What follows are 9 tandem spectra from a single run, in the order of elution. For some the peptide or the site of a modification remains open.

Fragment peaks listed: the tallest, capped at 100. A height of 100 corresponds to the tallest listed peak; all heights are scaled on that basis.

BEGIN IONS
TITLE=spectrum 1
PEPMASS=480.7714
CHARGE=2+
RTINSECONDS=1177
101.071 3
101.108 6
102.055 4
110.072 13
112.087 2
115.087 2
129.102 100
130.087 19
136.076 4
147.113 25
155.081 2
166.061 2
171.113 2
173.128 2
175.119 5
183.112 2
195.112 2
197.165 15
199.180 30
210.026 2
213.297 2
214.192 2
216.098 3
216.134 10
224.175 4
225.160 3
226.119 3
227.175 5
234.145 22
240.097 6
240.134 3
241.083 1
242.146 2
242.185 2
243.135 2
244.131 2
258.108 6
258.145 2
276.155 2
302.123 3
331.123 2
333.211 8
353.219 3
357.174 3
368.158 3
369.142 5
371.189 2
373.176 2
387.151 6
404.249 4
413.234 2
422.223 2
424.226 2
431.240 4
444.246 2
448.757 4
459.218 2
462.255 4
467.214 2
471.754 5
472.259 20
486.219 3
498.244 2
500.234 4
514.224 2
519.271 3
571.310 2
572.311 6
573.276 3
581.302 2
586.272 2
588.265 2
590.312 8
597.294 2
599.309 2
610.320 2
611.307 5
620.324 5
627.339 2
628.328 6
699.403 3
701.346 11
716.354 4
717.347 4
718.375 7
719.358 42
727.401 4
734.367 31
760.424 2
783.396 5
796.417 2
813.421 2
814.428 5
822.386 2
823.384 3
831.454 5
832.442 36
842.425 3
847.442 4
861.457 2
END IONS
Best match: KIEQQ(deam)VSK
Conf.: 0.95
Mods: deamidation on Q5; Calculated mass: 959.5288 Da; Precursor error: -0.5 ppm; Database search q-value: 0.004; From protein: Sphingosine-1-phosphate lyase 1 (Sgpl1, Q8R0X7); Position in protein: 87-94; Species: Mus musculus
Annotated peaks:
101.07 immonium Q
101.11 a1
102.06 immonium E
129.10 y1-H2O
130.09 y1-NH3
147.11 y1
214.19 a2
216.13 y2-H2O
224.18 b2-H2O
225.16 b2-NH3
234.15 y2
242.19 b2
333.21 y3
353.22 b3-H2O
357.17 int QQ(deam)V
369.14 int EQQ(deam)-H2O
371.19 int IEQ
387.15 int EQQ(deam)
444.25 y4-H2O
462.26 y4
472.26 precursor-NH3++
486.22 int EQQ(deam)V
500.23 int IEQQ(deam)
572.31 y5-H2O
590.31 y5
610.32 b5-H2O
611.31 b5-NH3
628.33 b5
699.40 a6
701.35 y6-H2O
719.36 y6
727.40 b6
796.42 b7-H2O
814.43 b7
832.44 y7

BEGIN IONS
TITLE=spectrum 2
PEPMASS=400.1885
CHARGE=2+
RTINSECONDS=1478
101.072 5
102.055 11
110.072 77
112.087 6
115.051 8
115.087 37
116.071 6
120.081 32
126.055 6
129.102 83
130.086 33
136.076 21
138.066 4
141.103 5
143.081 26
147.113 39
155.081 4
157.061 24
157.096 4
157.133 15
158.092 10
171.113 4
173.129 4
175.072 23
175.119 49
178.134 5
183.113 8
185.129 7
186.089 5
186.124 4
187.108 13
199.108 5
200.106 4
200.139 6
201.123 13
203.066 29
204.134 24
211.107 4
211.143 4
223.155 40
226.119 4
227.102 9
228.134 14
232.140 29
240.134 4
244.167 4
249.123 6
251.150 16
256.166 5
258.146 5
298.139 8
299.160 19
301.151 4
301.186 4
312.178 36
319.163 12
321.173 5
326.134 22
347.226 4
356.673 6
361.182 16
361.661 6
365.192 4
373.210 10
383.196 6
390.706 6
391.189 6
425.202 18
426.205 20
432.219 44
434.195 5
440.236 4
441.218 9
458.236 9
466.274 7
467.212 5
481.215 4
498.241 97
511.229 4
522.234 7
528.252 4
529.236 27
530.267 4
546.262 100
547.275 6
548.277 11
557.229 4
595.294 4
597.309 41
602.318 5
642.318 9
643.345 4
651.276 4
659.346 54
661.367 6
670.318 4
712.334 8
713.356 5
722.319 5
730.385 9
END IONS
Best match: SDVGEHR
Conf.: 0.99
Mods: none; Calculated mass: 798.3620 Da; Precursor error: +0.5 ppm; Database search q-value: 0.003; Specificity: one end was not made by the enzyme
Annotated peaks:
102.06 immonium E
110.07 immonium H
112.09 immonium R-NH3
158.09 y1-NH3
175.07 a2
175.12 y1
203.07 b2
299.16 y5++
312.18 y2
356.67 y6++
441.22 y3
481.22 y4-NH3
498.24 y4
597.31 y5
712.33 y6

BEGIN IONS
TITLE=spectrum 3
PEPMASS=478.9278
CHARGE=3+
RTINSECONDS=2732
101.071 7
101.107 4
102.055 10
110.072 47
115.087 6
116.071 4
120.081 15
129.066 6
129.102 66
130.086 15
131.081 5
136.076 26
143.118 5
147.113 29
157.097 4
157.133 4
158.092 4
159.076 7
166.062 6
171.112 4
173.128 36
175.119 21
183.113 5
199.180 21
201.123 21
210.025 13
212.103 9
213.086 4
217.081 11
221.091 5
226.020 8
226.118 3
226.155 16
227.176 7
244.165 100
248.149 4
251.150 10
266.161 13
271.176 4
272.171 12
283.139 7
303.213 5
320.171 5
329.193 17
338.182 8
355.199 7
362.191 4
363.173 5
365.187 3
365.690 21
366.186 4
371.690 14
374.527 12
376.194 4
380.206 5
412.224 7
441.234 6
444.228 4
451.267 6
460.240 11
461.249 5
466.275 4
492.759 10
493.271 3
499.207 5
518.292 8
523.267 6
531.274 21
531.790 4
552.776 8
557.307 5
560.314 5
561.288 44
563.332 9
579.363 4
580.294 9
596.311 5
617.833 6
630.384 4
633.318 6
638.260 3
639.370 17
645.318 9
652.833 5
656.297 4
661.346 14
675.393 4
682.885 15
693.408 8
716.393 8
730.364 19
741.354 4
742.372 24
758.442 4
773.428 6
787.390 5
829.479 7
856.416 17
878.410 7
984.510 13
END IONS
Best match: LSIHKNPNASEPK
Conf.: 0.99
Mods: none; Calculated mass: 1433.7627 Da; Precursor error: -0.8 ppm; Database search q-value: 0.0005; From protein: Sodium/potassium-transporting ATPase subunit alpha-1 (Atp1a1, Q8VDN2); Position in protein: 490-502; Species: Mus musculus; Specificity: one end was not made by the enzyme
Annotated peaks:
101.11 immonium K
102.06 immonium E
110.07 immonium H
129.10 y1-H2O
130.09 y1-NH3
131.08 int AS-CO
147.11 y1
159.08 int AS
173.13 a2
183.11 b2-H2O
201.12 b2
212.10 int NP
217.08 int SE
226.16 y2-H2O
244.17 y2
251.15 int IH
266.16 int HK
283.14 int PNA
320.17 int SIH-H2O
338.18 int SIH
355.20 y3-H2O
363.17 y7-NH3++
371.69 y7++
374.53 y10+++
380.21 int HKN
412.22 y11+++
441.23 y12+++
451.27 b4
460.24 y4
466.28 int SIHK
492.76 y9++
531.27 y5
531.79 b10++
552.78 y10-NH3++
561.29 y10++
579.36 b5
596.31 b11++
617.83 y11++
645.32 y6
652.83 y12-NH3++
661.35 y12++
675.39 b6-H2O
693.41 b6
742.37 y7
773.43 b7-NH3
856.42 y8
984.51 y9

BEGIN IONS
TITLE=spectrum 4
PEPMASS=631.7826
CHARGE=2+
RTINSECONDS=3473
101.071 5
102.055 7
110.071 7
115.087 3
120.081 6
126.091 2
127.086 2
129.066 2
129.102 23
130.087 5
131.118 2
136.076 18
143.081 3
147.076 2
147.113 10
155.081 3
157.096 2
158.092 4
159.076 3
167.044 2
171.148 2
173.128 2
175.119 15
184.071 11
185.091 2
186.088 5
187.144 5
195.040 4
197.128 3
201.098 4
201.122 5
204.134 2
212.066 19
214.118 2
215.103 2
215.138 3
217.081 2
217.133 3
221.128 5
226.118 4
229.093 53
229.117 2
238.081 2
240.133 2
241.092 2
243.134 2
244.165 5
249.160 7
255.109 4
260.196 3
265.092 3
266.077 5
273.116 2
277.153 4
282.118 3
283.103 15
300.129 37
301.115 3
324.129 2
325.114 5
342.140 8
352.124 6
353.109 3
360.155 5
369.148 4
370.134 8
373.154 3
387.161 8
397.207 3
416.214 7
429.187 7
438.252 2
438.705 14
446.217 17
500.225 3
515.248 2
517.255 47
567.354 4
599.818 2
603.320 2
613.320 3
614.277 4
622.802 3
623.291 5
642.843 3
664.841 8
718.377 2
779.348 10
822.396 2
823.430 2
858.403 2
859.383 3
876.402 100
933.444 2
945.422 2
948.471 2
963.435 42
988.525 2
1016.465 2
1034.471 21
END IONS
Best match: NNASPFDAPC(pam)R
Conf.: 0.75
Annotated peaks:
120.08 immonium F
157.10 int SP-CO
158.09 y1-NH3
159.08 int AS
175.12 y1
185.09 int SP
186.09 int NA
201.10 a2
212.07 b2-NH3
229.09 b2
282.12 b3-H2O
283.10 b3-NH3
300.13 b3
360.16 int PFD
369.15 b4-H2O
370.13 b4-NH3
387.16 b4
429.19 y3-NH3
438.71 y7++
446.22 y3
500.23 y4-NH3
517.26 y4
779.35 y6
859.38 y7-NH3
876.40 y7
945.42 y8-H2O
963.44 y8
1016.47 y9-H2O
1034.47 y9

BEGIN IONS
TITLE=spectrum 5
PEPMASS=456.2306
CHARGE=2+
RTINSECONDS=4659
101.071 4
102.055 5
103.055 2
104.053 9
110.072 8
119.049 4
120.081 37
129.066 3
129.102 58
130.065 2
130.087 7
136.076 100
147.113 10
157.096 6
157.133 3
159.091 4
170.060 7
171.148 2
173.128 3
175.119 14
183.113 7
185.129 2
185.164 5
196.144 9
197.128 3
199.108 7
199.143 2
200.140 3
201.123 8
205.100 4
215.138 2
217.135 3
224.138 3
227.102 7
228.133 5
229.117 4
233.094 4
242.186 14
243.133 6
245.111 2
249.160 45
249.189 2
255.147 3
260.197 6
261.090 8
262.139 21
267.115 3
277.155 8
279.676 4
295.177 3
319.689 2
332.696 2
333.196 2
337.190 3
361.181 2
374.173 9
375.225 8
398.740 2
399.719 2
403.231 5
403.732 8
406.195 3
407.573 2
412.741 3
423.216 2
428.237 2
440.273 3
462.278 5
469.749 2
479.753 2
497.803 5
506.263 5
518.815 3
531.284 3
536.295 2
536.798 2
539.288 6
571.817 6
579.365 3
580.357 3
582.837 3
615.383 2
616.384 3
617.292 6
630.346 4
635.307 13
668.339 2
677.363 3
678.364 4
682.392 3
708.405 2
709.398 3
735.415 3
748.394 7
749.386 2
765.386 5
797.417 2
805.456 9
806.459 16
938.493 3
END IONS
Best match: YLEMLKD
Conf.: 0.65
Annotated peaks:
102.06 immonium E
104.05 immonium M
136.08 immonium Y
245.11 y2-NH3
249.16 a2
262.14 y2
277.16 b2
374.17 int LEM
375.23 y3
406.20 b3
506.26 y4
617.29 y5-H2O
635.31 y5
748.39 y6

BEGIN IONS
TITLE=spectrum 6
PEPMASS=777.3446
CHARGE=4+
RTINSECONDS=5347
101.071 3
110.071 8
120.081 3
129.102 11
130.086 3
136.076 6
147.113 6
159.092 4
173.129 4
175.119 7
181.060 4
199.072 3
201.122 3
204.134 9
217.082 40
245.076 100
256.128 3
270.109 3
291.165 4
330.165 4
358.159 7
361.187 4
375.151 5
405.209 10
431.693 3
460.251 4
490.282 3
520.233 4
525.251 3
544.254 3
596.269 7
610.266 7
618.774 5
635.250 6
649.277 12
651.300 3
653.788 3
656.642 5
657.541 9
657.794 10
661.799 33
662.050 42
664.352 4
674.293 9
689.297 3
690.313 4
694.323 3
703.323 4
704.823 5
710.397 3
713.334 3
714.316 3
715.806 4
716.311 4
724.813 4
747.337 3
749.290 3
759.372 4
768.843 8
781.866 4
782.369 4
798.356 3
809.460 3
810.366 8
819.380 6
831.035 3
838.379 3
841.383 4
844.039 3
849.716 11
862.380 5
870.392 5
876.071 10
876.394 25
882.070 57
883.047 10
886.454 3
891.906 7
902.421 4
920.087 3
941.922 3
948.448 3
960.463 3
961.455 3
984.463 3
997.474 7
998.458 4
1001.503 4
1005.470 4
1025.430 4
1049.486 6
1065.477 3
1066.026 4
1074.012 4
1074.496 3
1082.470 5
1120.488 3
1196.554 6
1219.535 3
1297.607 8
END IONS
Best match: DEIPGDNNHNLYGH(cam)QTFFMGIEDNSGK
Conf.: 0.15
Lower-ranked matches: DEIPGDNNHNLYGHQTFFM(cam)GIEDNSGK [0.15]
Annotated peaks (best match):
101.07 immonium Q
110.07 immonium H
120.08 immonium F
129.10 y1-H2O
130.09 y1-NH3
136.08 immonium Y
147.11 y1
204.13 y2
217.08 a2
245.08 b2
270.11 int PGD
291.17 y3
330.17 a3
358.16 b3
405.21 y4
520.23 y5
610.27 b11++
635.25 int PGDNNH
649.28 y6
819.38 y8
1219.54 b11

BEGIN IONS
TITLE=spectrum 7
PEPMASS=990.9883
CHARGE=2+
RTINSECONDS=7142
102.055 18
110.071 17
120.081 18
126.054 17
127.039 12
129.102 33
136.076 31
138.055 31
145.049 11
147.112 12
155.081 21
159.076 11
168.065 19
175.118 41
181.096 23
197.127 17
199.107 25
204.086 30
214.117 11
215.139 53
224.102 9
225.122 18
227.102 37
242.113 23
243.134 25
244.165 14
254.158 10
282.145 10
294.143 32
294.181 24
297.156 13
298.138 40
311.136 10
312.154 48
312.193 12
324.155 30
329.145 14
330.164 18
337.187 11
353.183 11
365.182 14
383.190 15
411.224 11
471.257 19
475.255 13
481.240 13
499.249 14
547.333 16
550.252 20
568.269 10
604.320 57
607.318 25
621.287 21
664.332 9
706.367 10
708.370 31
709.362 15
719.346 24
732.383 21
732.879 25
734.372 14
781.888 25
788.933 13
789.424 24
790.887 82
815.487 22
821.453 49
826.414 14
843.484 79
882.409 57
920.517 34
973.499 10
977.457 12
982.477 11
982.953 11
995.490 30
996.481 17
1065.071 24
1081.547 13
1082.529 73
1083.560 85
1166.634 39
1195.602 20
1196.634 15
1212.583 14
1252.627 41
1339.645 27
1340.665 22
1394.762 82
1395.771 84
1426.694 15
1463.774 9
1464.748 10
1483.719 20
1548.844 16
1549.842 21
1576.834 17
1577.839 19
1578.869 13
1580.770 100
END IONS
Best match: EISAPGSSGLSIYDNW(ox)IR
Conf.: 0.70
Annotated peaks:
102.06 a1
136.08 immonium Y
175.12 y1
215.14 a2
224.10 int PGS-H2O
225.12 b2-H2O
242.11 int PGS
243.13 b2
312.15 b3-H2O
329.15 int PGSS
330.16 b3
383.19 b4-H2O
499.25 int PGSSGL
604.32 y4
719.35 y5
781.89 y14-H2O++
790.89 y14++
826.41 y15++
882.41 y6
982.48 precursor-NH3++
995.49 y7
1081.55 b12-H2O
1082.53 y8
1195.60 y9
1252.63 y10
1426.69 y12
1483.72 y13
1580.77 y14

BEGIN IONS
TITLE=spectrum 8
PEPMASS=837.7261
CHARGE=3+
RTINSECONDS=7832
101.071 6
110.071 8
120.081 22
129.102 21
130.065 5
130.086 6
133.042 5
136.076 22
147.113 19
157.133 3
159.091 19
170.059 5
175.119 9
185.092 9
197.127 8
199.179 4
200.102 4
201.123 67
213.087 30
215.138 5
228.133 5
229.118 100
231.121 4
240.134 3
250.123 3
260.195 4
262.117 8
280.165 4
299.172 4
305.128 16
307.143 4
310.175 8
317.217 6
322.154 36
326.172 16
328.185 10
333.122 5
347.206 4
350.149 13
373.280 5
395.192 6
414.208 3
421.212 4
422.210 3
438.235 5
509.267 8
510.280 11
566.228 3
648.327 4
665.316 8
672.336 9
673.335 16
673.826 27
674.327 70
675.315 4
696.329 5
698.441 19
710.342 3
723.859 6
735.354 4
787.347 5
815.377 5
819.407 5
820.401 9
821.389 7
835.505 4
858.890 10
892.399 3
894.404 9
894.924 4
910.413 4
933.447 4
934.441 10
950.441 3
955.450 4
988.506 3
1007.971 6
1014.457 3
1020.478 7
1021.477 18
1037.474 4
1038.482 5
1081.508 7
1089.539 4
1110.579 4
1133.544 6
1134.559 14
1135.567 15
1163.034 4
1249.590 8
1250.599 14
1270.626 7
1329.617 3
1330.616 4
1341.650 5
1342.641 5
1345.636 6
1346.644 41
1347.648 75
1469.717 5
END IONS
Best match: WYFGGLASC(cam)GAAC(cam)C(pam)THPLDLLK
Conf.: 0.75
Annotated peaks:
110.07 immonium H
120.08 immonium F
129.10 y1-H2O
130.09 y1-NH3
133.04 immonium C(cam)
136.08 immonium Y
147.11 y1
159.09 immonium W
200.10 int GAA
228.13 int GGL
260.20 y2
262.12 int FGG
299.17 int GGLA
322.15 a2
326.17 int PLD
350.15 b2
373.28 y3
698.44 y6
735.35 y13++
815.38 y14++
835.51 y7
858.89 y15++
894.40 y16++
1007.97 y19++
1081.51 y20++
1110.58 y9
1163.03 y21++
1270.63 y10
1341.65 y11
1469.72 y13

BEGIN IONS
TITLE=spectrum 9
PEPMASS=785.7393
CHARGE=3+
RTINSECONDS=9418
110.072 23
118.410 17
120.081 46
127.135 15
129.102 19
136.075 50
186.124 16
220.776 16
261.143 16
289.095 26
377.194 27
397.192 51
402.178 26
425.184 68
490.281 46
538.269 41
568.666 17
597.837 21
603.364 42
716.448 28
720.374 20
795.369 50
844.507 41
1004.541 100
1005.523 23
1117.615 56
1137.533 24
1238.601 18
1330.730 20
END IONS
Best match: C(pyrocam)PALLQEMVNVIC(cam)QLIIMAR
Conf.: 0.70
Annotated peaks:
289.10 int C(cam)Q
377.19 y3
397.19 a4
402.18 int IC(cam)Q
425.18 b4
490.28 y4
538.27 b5
603.36 y5
716.45 y6
795.37 b7
844.51 y7
1004.54 y8
1117.62 y9
1330.73 y11

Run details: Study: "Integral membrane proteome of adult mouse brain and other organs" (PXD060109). The sample is from Mus musculus. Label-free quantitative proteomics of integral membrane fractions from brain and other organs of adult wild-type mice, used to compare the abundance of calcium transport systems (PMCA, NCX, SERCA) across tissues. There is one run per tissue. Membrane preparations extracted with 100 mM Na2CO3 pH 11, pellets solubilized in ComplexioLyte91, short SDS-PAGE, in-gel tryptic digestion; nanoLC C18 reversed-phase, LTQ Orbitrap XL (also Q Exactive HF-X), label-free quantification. Recorded for this sample: genotype: wild type; material: intestine; extract: integral membrane fraction (carbonate-extracted); time: adult. The digestion used trypsin.